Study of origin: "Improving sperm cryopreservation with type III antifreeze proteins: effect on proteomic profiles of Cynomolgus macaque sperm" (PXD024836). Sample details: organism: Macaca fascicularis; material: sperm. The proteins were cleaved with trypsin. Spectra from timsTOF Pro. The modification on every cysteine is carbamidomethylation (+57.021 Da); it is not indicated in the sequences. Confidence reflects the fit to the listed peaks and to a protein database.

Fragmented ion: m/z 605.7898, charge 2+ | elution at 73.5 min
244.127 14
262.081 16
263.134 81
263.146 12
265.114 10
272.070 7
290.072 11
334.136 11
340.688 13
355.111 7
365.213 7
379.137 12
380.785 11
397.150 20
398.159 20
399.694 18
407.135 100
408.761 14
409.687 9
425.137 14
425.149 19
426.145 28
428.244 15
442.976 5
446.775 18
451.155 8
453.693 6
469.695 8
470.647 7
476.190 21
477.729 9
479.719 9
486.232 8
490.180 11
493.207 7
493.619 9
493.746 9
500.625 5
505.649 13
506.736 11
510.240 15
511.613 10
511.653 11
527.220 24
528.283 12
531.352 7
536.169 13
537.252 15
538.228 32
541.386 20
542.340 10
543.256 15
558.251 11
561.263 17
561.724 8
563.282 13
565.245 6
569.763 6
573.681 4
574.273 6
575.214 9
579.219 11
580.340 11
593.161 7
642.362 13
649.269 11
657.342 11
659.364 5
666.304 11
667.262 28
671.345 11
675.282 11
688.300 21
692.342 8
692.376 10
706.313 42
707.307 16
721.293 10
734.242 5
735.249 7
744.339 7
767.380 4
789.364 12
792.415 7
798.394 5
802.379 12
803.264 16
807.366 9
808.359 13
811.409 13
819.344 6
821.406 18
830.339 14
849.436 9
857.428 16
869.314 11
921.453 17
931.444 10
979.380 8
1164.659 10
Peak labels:
262.08 → b_2
263.13 → y_2
397.15 → a_3
407.14 → b_3-H2O
425.15 → b_3
538.23 → b_4
688.30 → b_6-H2O
706.31 → b_6
Proposed peptide: CTYLPALEPF - very strong, 98%
Mods: only the fixed ones | Precursor error: -7.4 ppm | Matched intensity: 24% | Backbone bonds with an ion: 5 of 9 | Observed mass: 1209.565 Da | Residues the ladder does not order: C1-T2, P5-A6, L7-E8, P9-F10